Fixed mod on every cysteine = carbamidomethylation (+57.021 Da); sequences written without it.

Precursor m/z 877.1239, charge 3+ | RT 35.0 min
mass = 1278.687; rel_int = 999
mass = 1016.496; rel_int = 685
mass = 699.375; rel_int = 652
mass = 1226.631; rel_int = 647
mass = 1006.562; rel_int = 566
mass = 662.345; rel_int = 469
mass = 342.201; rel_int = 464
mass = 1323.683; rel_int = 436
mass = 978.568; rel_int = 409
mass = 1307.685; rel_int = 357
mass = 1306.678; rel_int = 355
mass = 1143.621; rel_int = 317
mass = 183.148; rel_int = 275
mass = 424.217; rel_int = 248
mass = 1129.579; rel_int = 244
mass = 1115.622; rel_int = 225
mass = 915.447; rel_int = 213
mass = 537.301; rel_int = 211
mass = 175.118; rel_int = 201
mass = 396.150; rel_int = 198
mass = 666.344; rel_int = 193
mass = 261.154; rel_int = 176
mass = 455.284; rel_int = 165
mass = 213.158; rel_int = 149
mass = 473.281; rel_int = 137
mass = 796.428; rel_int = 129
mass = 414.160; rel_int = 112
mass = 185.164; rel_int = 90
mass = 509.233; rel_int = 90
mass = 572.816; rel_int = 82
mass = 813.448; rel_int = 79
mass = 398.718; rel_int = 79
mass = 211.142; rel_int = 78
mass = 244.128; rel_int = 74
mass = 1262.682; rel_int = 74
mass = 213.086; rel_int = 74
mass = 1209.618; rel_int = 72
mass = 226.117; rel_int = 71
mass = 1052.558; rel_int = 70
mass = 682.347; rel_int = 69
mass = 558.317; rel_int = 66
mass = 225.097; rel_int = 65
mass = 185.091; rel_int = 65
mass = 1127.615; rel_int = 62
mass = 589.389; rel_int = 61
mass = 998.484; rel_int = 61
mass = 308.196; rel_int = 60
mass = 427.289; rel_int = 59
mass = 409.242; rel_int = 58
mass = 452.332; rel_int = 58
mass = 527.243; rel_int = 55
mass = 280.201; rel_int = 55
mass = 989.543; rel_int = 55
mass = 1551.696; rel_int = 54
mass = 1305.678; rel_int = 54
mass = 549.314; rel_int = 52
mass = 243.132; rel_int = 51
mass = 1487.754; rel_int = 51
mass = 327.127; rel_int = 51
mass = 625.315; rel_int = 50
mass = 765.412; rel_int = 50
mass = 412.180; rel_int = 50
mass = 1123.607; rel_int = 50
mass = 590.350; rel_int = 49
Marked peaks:
y1: 175.12
int PI-CO: 183.15
a2: 185.09
int PI: 211.14
b2: 213.09
int PPI: 308.20
b3: 327.13
b4-H2O: 396.15
b7 2+: 398.72
int PPIT: 409.24
int PENA: 412.18
b4: 414.16
y4: 473.28
b5-H2O: 509.23
b5: 527.24
int PPITSE: 625.32
y12 2+: 662.35
y6-NH3: 682.35
y6: 699.38
b7: 796.43
y8: 915.45
a9: 978.57
b9-NH3: 989.54
y9-H2O: 998.48
b9: 1006.56
y9: 1016.50
a10: 1115.62
y10: 1129.58
b10: 1143.62
y11: 1226.63
a11: 1278.69
y12-H2O: 1305.68
b11: 1306.68
b11 iso1: 1307.69
y12: 1323.68
Sequences that fit:
  [Delta:H(2)C(2)]-EGNSILRPIHYPPITSEPENAIR, probability 0.90
Mods: an acetaldehyde adduct on the N-terminus | Calculated monoisotopic mass: 2628.3660 Da | Precursor error: -6.1 ppm | Explained intensity: 74% | Backbone bonds with an ion: 15 of 22 | Organism: Flavobacterium johnsoniae | Observed mass: 2628.350 Da | Order taken from the database: E1-G2, L6-R7, P8-I9, S16-E17, P18-E19, N20-I22

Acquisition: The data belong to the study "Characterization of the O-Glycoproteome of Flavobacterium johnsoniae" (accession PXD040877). Source species: Flavobacterium johnsoniae UW101. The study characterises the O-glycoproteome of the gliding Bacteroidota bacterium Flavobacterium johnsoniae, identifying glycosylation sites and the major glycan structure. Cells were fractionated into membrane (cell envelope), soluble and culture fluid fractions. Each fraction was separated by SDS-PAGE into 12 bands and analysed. Experimental condition: strain: UW101; material: soluble fraction; extract: SDS-PAGE gel bands, trypsin digest. The peptides result from digestion with trypsin. The mass spectrometer used for acquisition was Orbitrap Fusion Lumos.